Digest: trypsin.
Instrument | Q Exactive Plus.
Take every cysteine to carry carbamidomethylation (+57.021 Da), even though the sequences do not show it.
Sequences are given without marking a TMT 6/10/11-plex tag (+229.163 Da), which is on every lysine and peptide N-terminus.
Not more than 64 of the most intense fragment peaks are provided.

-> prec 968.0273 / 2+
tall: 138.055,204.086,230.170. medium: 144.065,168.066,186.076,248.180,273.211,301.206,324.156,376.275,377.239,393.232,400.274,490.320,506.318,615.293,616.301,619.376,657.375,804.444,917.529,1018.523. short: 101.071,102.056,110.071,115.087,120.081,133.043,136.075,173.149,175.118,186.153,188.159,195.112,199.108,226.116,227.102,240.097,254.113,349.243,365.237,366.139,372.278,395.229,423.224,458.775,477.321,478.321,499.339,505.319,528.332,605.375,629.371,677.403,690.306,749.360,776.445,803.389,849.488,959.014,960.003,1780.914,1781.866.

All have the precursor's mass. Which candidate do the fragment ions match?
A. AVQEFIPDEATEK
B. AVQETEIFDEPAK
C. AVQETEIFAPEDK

A (AVQEFIPDEATEK). Per candidate, the matched b and y ions number 10 for A, 5 for B and 5 for C.

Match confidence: 99%
Interpreted peaks: Q immonium at 101.071 | E immonium at 102.056 | F immonium at 120.081 | whole tag at 230.170 | a1 at 273.211 | b1 at 301.206 | a2 at 372.278 | y1 at 376.275 | b2 at 400.274 | y2 at 505.319 | b3 at 528.332 | b4 at 657.375 | y4 at 677.403 | a5 at 776.445 | b5 at 804.444 | b6 at 917.529 | precursor-18^2 at 959.014 | y7 at 1018.523